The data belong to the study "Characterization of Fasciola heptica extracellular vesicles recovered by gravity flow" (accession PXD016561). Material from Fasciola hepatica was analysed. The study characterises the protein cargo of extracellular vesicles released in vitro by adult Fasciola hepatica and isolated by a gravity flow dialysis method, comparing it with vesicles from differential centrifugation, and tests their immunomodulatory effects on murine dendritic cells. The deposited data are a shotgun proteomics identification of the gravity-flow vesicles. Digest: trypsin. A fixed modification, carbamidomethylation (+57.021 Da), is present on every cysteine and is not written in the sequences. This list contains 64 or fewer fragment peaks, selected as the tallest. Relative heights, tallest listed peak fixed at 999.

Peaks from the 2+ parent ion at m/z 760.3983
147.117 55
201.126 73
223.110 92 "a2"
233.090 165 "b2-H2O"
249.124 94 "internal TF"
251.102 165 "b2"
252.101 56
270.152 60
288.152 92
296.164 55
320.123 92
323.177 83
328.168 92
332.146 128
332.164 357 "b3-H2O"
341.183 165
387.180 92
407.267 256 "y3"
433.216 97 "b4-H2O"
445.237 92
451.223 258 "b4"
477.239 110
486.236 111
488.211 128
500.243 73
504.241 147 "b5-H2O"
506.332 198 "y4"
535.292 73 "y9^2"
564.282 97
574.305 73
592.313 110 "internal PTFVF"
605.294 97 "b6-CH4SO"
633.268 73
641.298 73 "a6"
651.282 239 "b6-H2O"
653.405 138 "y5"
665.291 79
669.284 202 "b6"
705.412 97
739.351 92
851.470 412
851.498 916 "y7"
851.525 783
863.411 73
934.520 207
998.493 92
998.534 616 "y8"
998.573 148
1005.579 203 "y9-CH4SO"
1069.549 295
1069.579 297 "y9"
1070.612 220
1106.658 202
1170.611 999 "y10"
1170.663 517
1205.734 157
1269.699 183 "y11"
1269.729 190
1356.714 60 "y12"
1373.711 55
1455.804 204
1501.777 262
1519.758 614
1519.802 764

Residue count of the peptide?
Peptide length = 13 residues.

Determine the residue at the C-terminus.
Lysine, symbol K.

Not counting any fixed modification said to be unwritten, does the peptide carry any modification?
Yes, the peptide has oxidation on M6.

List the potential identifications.
- YSVTAM[+15.9949]PTFVFIK, probability 99%

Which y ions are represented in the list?
y3, y4, y5, y7, y8, y9, y10, y11 and y12.